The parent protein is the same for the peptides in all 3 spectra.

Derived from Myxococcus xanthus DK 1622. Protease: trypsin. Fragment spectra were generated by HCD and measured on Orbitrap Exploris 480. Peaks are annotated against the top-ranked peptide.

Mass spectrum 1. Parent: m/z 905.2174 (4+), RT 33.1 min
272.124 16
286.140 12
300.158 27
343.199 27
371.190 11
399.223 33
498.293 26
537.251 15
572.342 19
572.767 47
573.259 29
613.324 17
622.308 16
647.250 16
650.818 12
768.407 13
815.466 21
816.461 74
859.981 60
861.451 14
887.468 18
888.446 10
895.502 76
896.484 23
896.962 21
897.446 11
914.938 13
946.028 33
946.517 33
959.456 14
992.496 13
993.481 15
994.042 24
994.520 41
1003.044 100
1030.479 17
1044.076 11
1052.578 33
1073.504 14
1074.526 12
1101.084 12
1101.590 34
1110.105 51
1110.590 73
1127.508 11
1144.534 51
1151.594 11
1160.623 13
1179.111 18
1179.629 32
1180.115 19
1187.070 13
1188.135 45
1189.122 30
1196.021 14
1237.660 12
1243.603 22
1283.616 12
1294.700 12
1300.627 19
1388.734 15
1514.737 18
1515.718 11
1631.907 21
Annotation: int GVD at 272.124, int GEV at 286.140, b3 at 300.158, int VSGV at 343.199, b4 at 399.223, b5 at 498.293, y6 at 572.342, b6 at 613.324, y9 at 815.466, y16 2+ at 816.461, y17 2+ at 859.981, y18 2+ at 895.502, y19 2+ at 946.028, b9 at 959.456, y20-H2O 2+ at 994.042, y20-NH3 2+ at 994.520, y20 2+ at 1003.044, y21-NH3 2+ at 1044.076, y21 2+ at 1052.578, b10 at 1073.504, y22-H2O 2+ at 1101.084, y22-NH3 2+ at 1101.590, y22 2+ at 1110.105, b11-NH3 at 1127.508, b11 at 1144.534, y24-NH3 2+ at 1179.629, y24 2+ at 1188.135, y25 2+ at 1237.660, b12 at 1243.603, b13-NH3 at 1283.616, b13 at 1300.627, b15 at 1514.737, y16 at 1631.907
Assignment: LGEVVDSC[Carbamidomethyl]VNAVGVDVNTASPQLLEHVSGVGPSLAK (confidence 99%)

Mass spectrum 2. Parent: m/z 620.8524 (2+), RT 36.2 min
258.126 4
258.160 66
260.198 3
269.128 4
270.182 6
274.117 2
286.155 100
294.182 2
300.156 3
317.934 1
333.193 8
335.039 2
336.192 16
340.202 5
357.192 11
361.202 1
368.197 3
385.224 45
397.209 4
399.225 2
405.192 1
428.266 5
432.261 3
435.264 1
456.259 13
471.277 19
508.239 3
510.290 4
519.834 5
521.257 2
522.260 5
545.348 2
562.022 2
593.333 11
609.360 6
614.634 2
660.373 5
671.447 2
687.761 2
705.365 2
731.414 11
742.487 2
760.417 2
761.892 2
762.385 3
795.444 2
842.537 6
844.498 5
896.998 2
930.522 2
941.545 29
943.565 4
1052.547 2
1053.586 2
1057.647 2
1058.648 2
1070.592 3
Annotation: b3 at 300.156, y2 at 333.193, b4 at 397.209, int ADLV at 399.225, y3 at 432.261, y8 2+ at 471.277, b5 at 510.290, y4 at 545.348, int PLADLV at 609.360, y5 at 660.373, y6 at 731.414, y7 at 844.498, y8 at 941.545, y9 at 1070.592
Assignment: GLEPLADLVWK (confidence 99%)

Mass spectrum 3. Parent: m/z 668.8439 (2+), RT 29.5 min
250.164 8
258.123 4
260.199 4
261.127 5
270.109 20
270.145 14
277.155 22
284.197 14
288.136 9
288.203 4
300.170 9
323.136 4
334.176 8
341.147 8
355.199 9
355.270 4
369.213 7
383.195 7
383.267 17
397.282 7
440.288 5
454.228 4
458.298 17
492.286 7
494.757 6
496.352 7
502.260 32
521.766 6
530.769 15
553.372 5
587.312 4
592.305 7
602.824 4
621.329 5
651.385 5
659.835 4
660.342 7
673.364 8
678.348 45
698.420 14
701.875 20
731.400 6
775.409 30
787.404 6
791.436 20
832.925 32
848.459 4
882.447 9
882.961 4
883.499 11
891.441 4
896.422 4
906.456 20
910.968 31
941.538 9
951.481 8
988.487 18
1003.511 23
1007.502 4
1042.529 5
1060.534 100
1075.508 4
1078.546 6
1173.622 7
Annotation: y2 at 260.199, int GPD at 270.109, b2 at 277.155, b3 at 334.176, int LGPD at 383.195, y4 at 492.286, y9 2+ at 502.260, y10-H2O 2+ at 521.766, y10 2+ at 530.769, y11 2+ at 587.312, y5 at 621.329, precursor-H2O 2+ at 659.835, y6 at 678.348, y7 at 791.436, y8 at 906.456, y9 at 1003.511, y10-H2O at 1042.529, y10 at 1060.534, y11 at 1173.622
Assignment: YLGPDLGEMTLK (confidence 99%)

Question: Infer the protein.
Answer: S1 RNA binding domain protein (MXAN_1391, Q1DCH5).

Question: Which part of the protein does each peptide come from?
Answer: GLEPLADLVWK (120-130), LGEVVDSCVNAVGVDVNTASPQLLEHVSGVGPSLAK (476-511), YLGPDLGEMTLK (597-608).

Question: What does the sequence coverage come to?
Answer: Coverage 8% (59/783 residues).